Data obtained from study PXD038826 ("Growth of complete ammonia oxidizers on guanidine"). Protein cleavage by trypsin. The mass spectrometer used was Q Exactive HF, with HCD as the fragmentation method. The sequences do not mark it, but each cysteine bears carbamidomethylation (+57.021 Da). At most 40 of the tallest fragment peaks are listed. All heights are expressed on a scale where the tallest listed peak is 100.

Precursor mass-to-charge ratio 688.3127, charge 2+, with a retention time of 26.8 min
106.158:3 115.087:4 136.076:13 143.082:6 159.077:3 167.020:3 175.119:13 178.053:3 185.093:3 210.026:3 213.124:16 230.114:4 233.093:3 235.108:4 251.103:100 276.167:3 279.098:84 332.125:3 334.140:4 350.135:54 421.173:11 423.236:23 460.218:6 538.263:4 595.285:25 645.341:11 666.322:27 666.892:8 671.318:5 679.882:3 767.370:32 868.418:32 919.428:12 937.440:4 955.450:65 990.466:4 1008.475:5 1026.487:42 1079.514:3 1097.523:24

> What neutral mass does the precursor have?
1374.611 Da [(m/z − 1.00728) × 2].

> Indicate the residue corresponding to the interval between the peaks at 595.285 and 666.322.
The distance between the peaks is 71.037, which fits the residue mass of alanine (A), 71.037.

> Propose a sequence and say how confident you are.
#1 DYAASTTAGDFTR | 99%

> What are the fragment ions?
- y1, 175.119
- y2, 276.167
- y3, 423.236
- y4, 538.263
- y5, 595.285
- y6, 666.322
- y7, 767.370
- y8, 868.418
- y9, 955.450
- y10, 1026.487
- y11, 1097.523
- b2, 279.098
- b3, 350.135
- b4, 421.173
- y9-H2O, 937.440
- y10-H2O, 1008.475
- y11-H2O, 1079.514
- b3-H2O, 332.125
- a2, 251.103
- int. AA-CO, 115.087
- int. AA, 143.082
- int. AS, 159.077
- int. AAS, 230.114
- int. YA, 235.108
- Y immonium, 136.076

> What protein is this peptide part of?
Lipoprotein (NITINOP_2189, A0A0S4KUY4), residues 87 to 99.

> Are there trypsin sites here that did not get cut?
None.

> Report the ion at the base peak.
The ion observed at m/z 251.103 is a2. It represents the first 2 residues (DY), charge 1+, minus CO.